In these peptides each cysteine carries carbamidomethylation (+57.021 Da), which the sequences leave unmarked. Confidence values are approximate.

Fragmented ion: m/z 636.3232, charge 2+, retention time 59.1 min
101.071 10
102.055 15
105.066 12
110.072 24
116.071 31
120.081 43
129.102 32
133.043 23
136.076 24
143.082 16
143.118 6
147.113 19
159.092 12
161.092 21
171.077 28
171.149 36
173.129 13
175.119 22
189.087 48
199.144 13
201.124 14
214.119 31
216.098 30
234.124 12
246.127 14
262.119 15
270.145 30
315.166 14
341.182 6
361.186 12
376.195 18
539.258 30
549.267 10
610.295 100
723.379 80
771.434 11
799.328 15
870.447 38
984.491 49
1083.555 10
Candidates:
1. STVNFIAYSNR, firm
Mods: none | Bonds covered: 8 of 10 | Precursor neutral mass: 1270.632 Da
Fragment assignments: Imm-F = 120.08, Imm-Y = 136.08, a2 = 161.09, b2-H2O = 171.08, TV-CO internal = 173.13, y1 = 175.12, b2 = 189.09, TV internal = 201.12, VN internal = 214.12, NF-CO internal = 234.12, NF internal = 262.12, b3-H2O = 270.15, TVN internal = 315.17, VNF internal = 361.19, y3 = 376.20, y4 = 539.26, b5 = 549.27, y5 = 610.30, y6 = 723.38, y7 = 870.45, y8 = 984.49, y9 = 1083.56

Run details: The protease here was trypsin. Note that the instrument was Q Exactive.